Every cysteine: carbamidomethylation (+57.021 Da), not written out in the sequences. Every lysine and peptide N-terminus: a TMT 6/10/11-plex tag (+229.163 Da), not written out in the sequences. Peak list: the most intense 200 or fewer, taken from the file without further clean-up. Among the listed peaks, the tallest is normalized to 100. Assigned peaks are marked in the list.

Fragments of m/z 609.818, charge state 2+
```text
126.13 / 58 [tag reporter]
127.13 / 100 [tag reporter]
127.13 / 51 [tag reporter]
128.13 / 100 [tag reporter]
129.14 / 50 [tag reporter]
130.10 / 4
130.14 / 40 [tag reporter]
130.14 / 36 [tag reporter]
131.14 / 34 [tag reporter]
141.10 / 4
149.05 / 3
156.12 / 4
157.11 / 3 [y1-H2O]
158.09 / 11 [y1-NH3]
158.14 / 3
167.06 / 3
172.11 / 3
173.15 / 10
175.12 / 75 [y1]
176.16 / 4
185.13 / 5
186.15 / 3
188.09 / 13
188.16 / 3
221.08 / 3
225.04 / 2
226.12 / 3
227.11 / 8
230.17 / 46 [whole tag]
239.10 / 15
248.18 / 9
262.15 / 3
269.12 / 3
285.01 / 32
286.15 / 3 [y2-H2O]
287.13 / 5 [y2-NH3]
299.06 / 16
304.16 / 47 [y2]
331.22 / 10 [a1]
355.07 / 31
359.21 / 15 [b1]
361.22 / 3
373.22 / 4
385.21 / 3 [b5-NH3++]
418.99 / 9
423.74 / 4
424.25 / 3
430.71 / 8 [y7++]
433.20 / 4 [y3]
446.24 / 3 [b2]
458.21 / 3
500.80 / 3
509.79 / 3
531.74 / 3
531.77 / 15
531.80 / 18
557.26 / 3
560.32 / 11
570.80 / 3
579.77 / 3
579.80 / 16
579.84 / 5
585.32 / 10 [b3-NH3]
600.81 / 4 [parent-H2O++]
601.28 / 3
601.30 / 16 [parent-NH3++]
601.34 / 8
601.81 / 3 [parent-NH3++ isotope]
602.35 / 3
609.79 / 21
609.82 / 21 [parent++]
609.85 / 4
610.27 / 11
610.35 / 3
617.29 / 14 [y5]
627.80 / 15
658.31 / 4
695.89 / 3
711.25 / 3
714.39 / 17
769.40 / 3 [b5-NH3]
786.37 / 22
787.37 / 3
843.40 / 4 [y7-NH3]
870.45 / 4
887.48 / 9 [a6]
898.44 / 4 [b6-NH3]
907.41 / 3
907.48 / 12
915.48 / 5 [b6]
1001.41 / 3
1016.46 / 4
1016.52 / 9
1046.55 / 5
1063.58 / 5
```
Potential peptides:
- ESRPSEER | confident
PTMs: only the fixed ones | Backbone bonds with an ion: 6 of 7 | From protein: Eukaryotic translation initiation factor 3 subunit A (Eif3a, P23116) | Taxon: Mus musculus | Order not shown by the fragments: P4-S5

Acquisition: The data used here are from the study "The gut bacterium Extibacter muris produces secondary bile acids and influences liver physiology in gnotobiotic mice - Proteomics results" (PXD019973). Sampled organism(s): Mus musculus. The sample: material: liver. Digestion: trypsin. The data come from Q Exactive HF.